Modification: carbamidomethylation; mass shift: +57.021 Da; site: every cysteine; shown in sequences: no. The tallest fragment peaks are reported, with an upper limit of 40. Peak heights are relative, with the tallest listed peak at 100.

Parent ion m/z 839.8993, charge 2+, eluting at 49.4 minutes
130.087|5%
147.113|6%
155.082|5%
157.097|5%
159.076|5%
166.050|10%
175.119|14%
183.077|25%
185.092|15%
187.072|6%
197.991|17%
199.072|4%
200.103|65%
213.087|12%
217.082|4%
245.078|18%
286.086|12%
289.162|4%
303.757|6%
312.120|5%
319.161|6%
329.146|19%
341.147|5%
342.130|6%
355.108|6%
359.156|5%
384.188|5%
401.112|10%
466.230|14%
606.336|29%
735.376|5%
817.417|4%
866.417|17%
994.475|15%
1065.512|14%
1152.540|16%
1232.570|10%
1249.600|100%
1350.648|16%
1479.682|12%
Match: AQETPSAQMEGFLNR
Conf.: 99%
Modifications: none | Chemical formula: C70H111N21O25S | Precursor mass error: +3.6 ppm | Explained intensity: 74% | Measured neutral mass: 1677.784 Da
Labelled peaks:
130.087|5% ?
147.113|6% ?
155.082|5% ?
157.097|5% int. PS-CO
159.076|5% int. SA
166.050|10% ?
175.119|14% y1
183.077|25% b2-NH3
185.092|15% int. PS
187.072|6% int. EG
197.991|17% ?
199.072|4% ?
200.103|65% b2
213.087|12% ?
217.082|4% ?
245.078|18% ?
286.086|12% ?
289.162|4% y2
303.757|6% ?
312.120|5% b3-NH3
319.161|6% ?
329.146|19% b3
341.147|5% int. QET-H2O
342.130|6% ?
355.108|6% ?
359.156|5% int. QET
384.188|5% int. PSAQ
401.112|10% ?
466.230|14% ?
606.336|29% y5
735.376|5% y6
817.417|4% ?
866.417|17% y7
994.475|15% y8
1065.512|14% y9
1152.540|16% y10
1232.570|10% y11-NH3
1249.600|100% y11
1350.648|16% y12
1479.682|12% y13

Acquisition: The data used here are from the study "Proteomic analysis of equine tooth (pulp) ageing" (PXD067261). Organism(s): Equus caballus. Experimental condition: material: dental pulp of cheek tooth; extract: guanidine hydrochloride extract. The digestion used trypsin. Acquisition was done on Q Exactive HF.